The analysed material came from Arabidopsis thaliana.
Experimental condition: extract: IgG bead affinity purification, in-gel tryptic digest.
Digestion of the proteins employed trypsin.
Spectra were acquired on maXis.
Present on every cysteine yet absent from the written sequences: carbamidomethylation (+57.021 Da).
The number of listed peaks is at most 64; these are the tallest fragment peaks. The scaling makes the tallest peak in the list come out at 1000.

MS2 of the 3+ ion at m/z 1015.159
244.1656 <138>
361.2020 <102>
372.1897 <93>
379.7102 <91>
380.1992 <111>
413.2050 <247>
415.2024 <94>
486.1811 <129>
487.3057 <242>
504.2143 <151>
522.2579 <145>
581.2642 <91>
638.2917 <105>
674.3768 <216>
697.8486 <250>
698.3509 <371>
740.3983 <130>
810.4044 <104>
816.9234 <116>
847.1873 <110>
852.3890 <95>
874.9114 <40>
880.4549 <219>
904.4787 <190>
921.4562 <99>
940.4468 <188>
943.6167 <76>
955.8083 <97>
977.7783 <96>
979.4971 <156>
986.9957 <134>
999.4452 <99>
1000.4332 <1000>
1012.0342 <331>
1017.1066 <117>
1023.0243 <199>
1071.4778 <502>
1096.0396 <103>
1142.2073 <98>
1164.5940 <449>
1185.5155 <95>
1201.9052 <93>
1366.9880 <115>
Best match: DPLSPPPTVM(ox)IPADSDPLLAPSSYEDFR
Estimated confidence: 60%
Measured neutral mass: 3042.455 Da
Annotation:
  413.2050 b4+
  486.1811 internal PADSD
  697.8486 y12++
  698.3509 y12++ M+1
  904.4787 b9+
  940.4468 y17++
  1000.4332 y8+
  1071.4778 y9+
  1164.5940 b11+